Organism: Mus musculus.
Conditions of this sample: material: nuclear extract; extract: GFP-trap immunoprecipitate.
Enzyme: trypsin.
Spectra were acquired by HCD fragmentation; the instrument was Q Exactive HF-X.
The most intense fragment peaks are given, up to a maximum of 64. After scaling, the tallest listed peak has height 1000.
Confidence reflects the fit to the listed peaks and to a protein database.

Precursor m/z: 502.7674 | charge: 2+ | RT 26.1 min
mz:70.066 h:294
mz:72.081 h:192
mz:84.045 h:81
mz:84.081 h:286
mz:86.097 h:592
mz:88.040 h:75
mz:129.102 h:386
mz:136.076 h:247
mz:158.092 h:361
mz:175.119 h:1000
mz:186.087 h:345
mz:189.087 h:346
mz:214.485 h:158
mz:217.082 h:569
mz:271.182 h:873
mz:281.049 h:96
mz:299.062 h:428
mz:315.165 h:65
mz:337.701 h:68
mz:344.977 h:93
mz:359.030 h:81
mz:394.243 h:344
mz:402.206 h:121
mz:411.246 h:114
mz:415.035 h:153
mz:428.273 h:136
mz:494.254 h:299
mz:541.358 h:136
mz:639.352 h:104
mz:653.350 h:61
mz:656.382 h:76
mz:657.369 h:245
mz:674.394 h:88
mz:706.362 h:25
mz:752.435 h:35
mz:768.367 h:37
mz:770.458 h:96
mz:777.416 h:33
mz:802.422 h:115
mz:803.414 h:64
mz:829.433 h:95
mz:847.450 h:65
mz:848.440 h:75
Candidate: NAYDIPRR
Probability: 98%
Chemical formula: C43H69N15O13; Monoisotopic mass: 1003.5199 Da; Precursor mass error: +0.3 ppm; Neutral mass: 1003.520 Da; Residues the ladder does not order: N1-A2, P6-R7
Interpreted peaks:
immonium P 70.07
immonium L/I 86.10
immonium D 88.04
immonium Y 136.08
a2 158.09
y1 175.12
b2 186.09
y4^2+ 271.18
y3-NH3 411.25
y3 428.27
precursor-NH3^2+ 494.25
y4 541.36
y5-NH3 639.35
y5 656.38
y6-NH3 802.42